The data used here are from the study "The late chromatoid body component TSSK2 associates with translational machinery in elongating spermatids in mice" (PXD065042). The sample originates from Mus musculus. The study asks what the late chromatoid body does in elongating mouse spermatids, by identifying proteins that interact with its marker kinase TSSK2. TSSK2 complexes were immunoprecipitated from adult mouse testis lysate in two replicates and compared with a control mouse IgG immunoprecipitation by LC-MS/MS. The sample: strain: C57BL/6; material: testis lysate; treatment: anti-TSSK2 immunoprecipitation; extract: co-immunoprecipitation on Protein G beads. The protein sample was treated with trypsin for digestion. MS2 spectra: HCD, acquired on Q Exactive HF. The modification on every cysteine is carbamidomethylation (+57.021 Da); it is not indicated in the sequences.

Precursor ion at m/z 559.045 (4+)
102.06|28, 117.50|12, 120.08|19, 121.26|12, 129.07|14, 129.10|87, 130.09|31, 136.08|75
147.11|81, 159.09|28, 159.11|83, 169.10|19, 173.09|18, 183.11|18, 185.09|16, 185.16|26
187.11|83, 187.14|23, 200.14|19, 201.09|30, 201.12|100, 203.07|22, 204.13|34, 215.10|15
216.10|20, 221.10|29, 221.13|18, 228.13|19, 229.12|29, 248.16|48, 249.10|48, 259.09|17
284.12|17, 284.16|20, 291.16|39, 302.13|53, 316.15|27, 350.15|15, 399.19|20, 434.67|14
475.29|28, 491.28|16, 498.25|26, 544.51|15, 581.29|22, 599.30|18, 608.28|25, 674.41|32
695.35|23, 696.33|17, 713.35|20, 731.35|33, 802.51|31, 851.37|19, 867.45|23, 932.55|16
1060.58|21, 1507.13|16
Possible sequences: {"VSDLTTNLAEEEEKAKNLTK": "good, 90%"}
Modifications: none
Chemical formula: C94H161N25O37
Monoisotopic mass: 2232.1485 Da
Explained intensity: 43%
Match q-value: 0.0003
Neutral mass: 2232.151 Da
Order not fixed by the main ion series: V1-S2, L4-N7, L8-E13, A15-K16, N17-L18
Fragment assignments: {"Imm-E": 102.06, "y1-H2O": 129.10, "y1-NH3": 130.09, "y1": 147.11, "a2": 159.11, "b2-H2O": 169.10, "b2": 187.11, "y2": 248.16, "b3-H2O": 284.12, "b3": 302.13, "int(SDL)": 316.15, "y4": 475.29, "b5-H2O": 498.25, "b6-H2O": 599.30, "y6": 674.41, "b7-H2O": 713.35, "b7": 731.35, "y7": 802.51}